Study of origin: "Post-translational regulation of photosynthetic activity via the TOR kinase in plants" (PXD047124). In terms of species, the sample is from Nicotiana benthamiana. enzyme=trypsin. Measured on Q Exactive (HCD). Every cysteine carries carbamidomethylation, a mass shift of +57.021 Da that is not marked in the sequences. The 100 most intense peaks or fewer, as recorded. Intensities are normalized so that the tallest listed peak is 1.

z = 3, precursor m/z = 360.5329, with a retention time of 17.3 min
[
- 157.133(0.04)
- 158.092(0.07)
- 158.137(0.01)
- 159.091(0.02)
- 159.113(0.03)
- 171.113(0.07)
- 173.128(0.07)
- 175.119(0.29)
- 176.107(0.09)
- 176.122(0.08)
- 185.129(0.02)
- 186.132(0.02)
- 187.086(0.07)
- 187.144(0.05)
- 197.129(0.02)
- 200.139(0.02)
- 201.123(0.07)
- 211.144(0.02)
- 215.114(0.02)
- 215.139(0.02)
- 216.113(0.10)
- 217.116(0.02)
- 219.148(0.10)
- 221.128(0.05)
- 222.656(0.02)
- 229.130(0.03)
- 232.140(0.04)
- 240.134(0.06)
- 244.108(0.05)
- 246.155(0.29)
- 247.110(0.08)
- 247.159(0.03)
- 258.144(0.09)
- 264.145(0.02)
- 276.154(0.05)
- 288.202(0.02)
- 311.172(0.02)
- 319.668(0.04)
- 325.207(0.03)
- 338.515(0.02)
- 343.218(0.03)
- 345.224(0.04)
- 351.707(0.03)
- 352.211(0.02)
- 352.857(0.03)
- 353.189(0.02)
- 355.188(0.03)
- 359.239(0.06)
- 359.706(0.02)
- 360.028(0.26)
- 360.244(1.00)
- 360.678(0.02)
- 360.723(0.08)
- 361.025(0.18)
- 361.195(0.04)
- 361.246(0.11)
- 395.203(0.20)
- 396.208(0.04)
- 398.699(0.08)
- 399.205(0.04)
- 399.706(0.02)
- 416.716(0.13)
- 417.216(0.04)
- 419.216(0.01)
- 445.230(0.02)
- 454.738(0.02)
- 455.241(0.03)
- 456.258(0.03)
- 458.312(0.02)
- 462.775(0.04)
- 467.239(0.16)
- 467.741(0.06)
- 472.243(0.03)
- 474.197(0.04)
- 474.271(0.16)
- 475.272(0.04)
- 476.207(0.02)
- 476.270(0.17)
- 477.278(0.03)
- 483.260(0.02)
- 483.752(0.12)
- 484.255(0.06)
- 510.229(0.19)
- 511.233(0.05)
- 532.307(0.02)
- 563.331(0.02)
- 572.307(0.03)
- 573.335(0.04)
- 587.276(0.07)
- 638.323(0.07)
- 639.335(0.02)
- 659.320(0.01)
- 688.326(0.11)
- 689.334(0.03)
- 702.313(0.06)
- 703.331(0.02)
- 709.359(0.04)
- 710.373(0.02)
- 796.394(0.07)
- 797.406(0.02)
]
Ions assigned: {"175.119": "y1", "232.140": "y2", "395.203": "y3", "510.229": "y4", "638.323": "y5", "319.668": "y5^2", "709.359": "y6", "355.188": "y6^2", "796.394": "y7", "398.699": "y7^2", "455.241": "y8^2", "483.752": "y9^2", "171.113": "b2", "158.092": "y1-NH3", "215.114": "y2-NH3", "240.134": "int GLS-H2O", "258.144": "int GLS", "176.122": "y1 13C", "396.208": "y3 13C", "399.205": "y7^2 13C", "399.706": "y7^2 13C2", "484.255": "y9^2 13C", "511.233": "y4 13C"}
Sequence: LGLSAKN(deam)YGR
Confidence: 99%
Chemical formula: C47H78N14O15
Theoretical neutral mass: 1078.5771 Da
Mass error: -0.2 ppm
Observed mass: 1078.577 Da
Residues whose order the peaks leave open: none